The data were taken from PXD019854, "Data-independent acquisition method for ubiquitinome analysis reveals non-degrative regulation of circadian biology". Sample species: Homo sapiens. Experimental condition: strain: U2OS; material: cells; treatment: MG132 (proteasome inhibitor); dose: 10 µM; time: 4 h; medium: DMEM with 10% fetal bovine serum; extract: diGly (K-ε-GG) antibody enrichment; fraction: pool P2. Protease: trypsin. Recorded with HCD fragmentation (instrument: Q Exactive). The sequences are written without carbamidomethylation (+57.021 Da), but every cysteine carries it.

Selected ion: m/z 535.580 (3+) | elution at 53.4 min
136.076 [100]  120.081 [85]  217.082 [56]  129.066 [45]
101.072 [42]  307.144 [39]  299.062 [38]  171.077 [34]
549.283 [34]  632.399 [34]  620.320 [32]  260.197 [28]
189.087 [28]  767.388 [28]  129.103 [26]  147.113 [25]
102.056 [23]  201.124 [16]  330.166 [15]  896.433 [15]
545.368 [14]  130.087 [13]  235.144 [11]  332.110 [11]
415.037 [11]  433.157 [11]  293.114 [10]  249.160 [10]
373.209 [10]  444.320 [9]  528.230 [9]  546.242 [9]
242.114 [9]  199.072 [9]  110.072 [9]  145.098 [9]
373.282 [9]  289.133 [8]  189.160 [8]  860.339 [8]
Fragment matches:
147.113 y1 +K
307.144 y2 +C
549.283 y3 +K(+114.04)
620.320 y4 +A
767.388 y5 +F
896.433 y6 +E
217.082 b2 +TD
433.157 b4 +TD
546.242 b5 +L
129.103 y1-H2O
130.087 y1-NH3
289.133 y2-H2O
199.072 b2-H2O
528.230 b5-H2O
189.087 a2
293.114 int YE
330.166 int TDL
332.110 int DTD
102.056 immonium E
120.081 immonium F
136.076 immonium Y
Candidates, best first: {"TDTDLYEFAK(+114.04)CK": "99%"}
PTMs: a diglycine remnant of ubiquitin on K10
Bonds covered: 9 of 11
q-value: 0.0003
Protein: Peptidylprolyl isomerase domain and WD repeat-containing protein 1 (PPWD1, Q96BP3)
Location: 269-280